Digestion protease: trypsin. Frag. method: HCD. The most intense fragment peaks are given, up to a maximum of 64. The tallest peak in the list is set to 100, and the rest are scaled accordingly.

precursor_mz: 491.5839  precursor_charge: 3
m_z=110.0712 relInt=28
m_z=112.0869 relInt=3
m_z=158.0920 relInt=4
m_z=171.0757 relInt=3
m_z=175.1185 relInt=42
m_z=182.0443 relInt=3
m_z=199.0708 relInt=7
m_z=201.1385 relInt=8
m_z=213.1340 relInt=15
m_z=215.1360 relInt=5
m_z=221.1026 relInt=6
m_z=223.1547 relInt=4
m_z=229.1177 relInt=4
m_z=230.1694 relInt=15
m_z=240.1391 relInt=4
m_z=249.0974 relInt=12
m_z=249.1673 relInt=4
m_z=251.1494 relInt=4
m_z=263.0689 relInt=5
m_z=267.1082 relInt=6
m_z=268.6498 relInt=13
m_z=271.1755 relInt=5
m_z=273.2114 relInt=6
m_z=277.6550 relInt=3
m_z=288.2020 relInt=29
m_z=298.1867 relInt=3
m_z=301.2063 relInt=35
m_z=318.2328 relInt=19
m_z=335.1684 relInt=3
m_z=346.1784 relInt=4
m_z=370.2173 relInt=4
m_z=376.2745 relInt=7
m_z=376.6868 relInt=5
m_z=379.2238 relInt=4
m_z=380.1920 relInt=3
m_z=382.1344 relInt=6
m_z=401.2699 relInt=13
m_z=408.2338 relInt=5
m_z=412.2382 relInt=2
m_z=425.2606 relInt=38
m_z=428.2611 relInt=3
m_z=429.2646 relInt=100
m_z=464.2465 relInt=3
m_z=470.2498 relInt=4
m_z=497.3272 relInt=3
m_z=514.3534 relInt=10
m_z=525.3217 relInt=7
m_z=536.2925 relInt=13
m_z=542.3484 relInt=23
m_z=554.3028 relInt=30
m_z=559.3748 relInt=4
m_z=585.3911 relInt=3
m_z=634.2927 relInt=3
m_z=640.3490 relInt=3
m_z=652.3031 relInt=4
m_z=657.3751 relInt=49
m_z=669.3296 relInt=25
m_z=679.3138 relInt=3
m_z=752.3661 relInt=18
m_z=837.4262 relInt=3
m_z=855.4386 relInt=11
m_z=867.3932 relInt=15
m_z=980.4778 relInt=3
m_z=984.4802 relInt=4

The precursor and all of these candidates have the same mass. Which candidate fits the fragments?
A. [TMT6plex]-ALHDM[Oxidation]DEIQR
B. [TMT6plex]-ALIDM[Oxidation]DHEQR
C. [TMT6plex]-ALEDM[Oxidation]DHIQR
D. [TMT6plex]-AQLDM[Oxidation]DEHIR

The answer is D.

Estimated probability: 0.99
Peaks accounted for: H immonium at 110.0712; R-NH3 immonium at 112.0869; y1-NH3 at 158.0920; y1 at 175.1185; y3++ at 213.1340; int. HI-CO at 223.1547; int. LD at 229.1177; cleaved tag at 230.1694; int. EH-H2O at 249.0974; int. HI at 251.1494; int. DM[Oxidation] at 263.0689; int. EH at 267.1082; y4-H2O++ at 268.6498; y2-NH3 at 271.1755; a1 at 273.2114; y4++ at 277.6550; y2 at 288.2020; b1 at 301.2063; y5++ at 335.1684; int. EHI at 380.1920; int. DEH at 382.1344; a2 at 401.2699; y3-NH3 at 408.2338; b2-NH3 at 412.2382; y3 at 425.2606; b2 at 429.2646; prec-CH4SO+++ at 470.2498; a3 at 514.3534; b3-NH3 at 525.3217; y4-H2O at 536.2925; b3 at 542.3484; y4 at 554.3028; b4-NH3 at 640.3490; y5-NH3 at 652.3031; b4 at 657.3751; y5 at 669.3296; y6-CH4SO at 752.3661; b6-CH4SO at 855.4386; y7-CH4SO at 867.3932; y8-CH4SO at 980.4778; b7-CH4SO at 984.4802